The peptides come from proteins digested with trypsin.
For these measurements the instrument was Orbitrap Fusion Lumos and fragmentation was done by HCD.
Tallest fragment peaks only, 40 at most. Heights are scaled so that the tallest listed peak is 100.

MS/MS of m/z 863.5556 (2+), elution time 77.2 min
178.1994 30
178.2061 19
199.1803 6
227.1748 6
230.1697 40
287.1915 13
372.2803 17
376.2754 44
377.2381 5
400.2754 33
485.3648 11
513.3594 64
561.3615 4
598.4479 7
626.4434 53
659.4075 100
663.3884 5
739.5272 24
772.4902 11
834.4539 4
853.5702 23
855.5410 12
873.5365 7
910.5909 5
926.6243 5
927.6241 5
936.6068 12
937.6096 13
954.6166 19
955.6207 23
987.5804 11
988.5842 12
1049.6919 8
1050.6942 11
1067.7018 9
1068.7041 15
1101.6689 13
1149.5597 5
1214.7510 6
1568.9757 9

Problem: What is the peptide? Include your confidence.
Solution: [TMT6plex]-GLLIINTLPWK[TMT6plex] (99%)

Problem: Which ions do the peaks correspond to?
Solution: 199.1803 (LL-CO internal) | 227.1748 (LL internal) | 230.1697 (cleaved tag) | 287.1915 (b1) | 372.2803 (a2) | 376.2754 (y1) | 400.2754 (b2) | 485.3648 (a3) | 513.3594 (b3) | 598.4479 (a4) | 626.4434 (b4) | 659.4075 (y3) | 739.5272 (b5) | 772.4902 (y4) | 853.5702 (b6) | 873.5365 (y5) | 926.6243 (a7) | 927.6241 (a7 13C) | 936.6068 (b7-H2O) | 937.6096 (b7-H2O 13C) | 954.6166 (b7) | 987.5804 (y6) | 988.5842 (y6 13C) | 1049.6919 (b8-H2O) | 1067.7018 (b8)

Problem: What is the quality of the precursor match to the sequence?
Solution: Compared with the calculated m/z (863.5552), the error amounts to +0.5 ppm.

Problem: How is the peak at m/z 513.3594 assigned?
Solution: m/z 513.3594 = b3; the first 3 residues (GLL), charge 1+.

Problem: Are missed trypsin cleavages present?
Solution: Missed cleavages: none.